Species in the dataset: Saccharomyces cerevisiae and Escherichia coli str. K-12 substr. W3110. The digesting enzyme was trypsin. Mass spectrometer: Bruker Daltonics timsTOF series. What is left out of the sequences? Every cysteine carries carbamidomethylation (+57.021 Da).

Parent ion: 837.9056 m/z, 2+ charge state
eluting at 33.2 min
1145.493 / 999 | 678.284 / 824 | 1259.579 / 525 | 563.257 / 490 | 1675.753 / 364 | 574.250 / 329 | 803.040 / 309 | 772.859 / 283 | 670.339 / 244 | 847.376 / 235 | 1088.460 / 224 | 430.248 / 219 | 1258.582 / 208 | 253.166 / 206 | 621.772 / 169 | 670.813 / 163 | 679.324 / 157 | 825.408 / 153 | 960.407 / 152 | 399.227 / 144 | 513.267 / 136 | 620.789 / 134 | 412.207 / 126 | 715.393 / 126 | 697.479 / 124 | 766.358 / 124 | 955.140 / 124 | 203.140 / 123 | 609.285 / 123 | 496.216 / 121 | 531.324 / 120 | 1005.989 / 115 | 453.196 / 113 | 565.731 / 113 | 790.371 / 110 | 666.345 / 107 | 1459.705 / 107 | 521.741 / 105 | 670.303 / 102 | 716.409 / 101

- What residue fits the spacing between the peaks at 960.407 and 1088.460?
  The peaks are 128.053 apart, matching glutamine (Q) with residue mass 128.059.

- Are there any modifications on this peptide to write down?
  No, none to report.

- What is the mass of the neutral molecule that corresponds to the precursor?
  Evaluating 2 × (m/z − 1.00728) gives 1673.797 Da.

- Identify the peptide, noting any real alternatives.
  RYDQDPANQGIVDAL
Match probability: 0.99
Other contenders: none

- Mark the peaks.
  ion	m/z
b10	1145.493
b5	678.284
b4	563.257
b9	1088.460
b11	1258.582
b12-NH3 2+	670.813
b12 2+	679.324
b8	960.407
y4-H2O	399.227
b11-H2O 2+	620.789
y7	715.393
y2	203.140

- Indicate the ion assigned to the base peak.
  m/z 1145.493 is assigned as b10, that is, the first 10 residues (RYDQDPANQG), charge 1+.

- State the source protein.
  Leucine-specific-binding protein (livK, P04816, Escherichia coli), residues 274 to 288.

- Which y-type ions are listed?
  y2 and y7.

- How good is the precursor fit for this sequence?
  The calculated m/z comes out at 837.9077, for an error of -2.5 ppm.